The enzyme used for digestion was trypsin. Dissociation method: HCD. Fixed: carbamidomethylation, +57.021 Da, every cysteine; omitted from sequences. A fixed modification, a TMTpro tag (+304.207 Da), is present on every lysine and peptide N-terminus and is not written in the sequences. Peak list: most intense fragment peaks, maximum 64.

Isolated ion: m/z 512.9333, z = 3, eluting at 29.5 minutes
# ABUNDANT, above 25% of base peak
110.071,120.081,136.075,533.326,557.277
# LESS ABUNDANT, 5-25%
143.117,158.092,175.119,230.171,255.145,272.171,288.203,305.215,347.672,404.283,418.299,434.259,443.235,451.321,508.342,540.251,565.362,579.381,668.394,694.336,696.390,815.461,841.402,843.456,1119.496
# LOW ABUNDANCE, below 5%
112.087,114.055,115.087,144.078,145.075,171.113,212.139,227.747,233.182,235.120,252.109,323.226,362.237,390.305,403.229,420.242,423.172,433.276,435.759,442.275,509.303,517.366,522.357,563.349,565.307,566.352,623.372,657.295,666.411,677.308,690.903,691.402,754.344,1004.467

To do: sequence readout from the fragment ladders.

Precursor: m/z 512.9333; charge: 3+; neutral mass: 1535.778 Da.

y series, read from the C-terminus, starting from water plus a proton (19.018):
y1 175.119: +156.101 = R
y2 272.171: +97.052 = P
y4 443.235: +171.064 = a gap consistent with G + N
y5 557.277: +114.042 = N
y6 694.336: +137.059 = H
y7 841.402: +147.066 = F
y8 1004.467: +163.065 = Y
y9 1119.496: +115.029 = D
From the final y ion to the full peptide (MH+): 417.29 = L/I with the terminal +304.21

b ladder, starting at 1.007 for a proton, read from the N-terminus:
b1 418.299: +417.292 = L/I with the terminal +304.21
b2 533.326: +115.027 = D
b3 696.390: +163.064 = Y
b4 843.456: +147.066 = F

Partial sequence: LDYFHN<171.064>PR. Read L as L or I.

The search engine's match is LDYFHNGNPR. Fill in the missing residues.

171.064 Da is GN, whose residues add up to 171.064.
Its calculated mass is 1535.781 Da, and the precursor gives 1535.778.

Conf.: 99%
Interpreted peaks:
110.071 imm H
112.087 imm R-NH3
120.081 imm F
136.075 imm Y
158.092 y(1)-NH3
175.119 y(1)
252.109 internal HN
255.145 y(2)-NH3
272.171 y(2)
305.215 cleaved tag
347.672 y(6)++
390.305 a(1)
418.299 b(1)
423.172 internal HNGN
443.235 y(4)
533.326 b(2)
540.251 y(5)-NH3
557.277 y(5)
668.394 a(3)
677.308 y(6)-NH3
694.336 y(6)
696.390 b(3)
815.461 a(4)
841.402 y(7)
843.456 b(4)
1004.467 y(8)
1119.496 y(9)